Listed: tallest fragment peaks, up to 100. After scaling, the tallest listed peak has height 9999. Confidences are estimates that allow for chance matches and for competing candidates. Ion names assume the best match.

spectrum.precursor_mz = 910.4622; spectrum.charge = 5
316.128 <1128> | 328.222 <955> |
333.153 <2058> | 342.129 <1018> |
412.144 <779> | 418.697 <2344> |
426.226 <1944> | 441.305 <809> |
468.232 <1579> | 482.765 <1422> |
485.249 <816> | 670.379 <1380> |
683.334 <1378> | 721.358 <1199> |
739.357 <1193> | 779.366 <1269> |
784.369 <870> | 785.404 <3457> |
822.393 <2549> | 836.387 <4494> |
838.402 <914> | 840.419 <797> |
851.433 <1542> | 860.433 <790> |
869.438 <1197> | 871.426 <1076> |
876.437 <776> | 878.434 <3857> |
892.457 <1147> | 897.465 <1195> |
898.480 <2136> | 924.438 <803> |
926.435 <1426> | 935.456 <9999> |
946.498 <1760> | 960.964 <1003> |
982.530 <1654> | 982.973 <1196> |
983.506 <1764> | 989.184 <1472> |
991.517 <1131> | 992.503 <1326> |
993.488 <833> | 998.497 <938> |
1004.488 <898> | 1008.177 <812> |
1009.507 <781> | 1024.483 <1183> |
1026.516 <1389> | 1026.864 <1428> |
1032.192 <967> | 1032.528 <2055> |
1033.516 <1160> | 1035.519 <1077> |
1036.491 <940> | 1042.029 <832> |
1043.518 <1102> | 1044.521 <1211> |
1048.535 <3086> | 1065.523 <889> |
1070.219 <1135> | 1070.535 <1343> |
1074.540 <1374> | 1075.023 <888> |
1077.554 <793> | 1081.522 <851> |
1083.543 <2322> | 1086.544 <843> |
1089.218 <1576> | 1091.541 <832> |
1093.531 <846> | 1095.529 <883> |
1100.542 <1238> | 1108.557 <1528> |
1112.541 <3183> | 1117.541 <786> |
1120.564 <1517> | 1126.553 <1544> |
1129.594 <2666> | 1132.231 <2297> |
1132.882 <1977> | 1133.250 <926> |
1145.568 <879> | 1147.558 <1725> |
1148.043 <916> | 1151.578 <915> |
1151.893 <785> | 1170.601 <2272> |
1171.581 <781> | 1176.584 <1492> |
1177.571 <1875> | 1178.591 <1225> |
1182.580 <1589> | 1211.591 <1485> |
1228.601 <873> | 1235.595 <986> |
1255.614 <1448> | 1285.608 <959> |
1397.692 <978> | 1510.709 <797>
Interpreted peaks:
328.222  internal IIT
418.697  b7++
468.232  b8++
721.358  b6
739.357  b13++
836.387  b7
860.433  y15-H2O++
869.438  y15++
876.437  y39^5
924.438  b16-H2O++
935.456  b8
1048.535  b9
1093.531  y19++
1177.571  b10
1397.692  b25-NH3++
Putative peptide: [+57.0215]-LGEHNIDVLEGNEQFINAAKIITHPNFNGNTLDNDIM[+15.9949]LIK
Confidence: long shot
Alternatives: LGEH[+57.0215]NIDVLEGNEQFINAAKIITHPNFNGNTLDNDIM[+15.9949]LIK [long shot]
Same sequence; the site is what is uncertain.
Measured neutral mass: 4547.275 Da

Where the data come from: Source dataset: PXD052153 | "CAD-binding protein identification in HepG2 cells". The sample derives from Homo sapiens. Recorded for this sample: strain: HepG2; material: cell lysate; genotype: stable expression of FLAG-tagged CAD; treatment: pull-down with bait FLAG-CAD; extract: anti-FLAG M2 affinity purification, on-bead tryptic digest. Digested with trypsin. How were the spectra acquired? On Q Exactive, using HCD.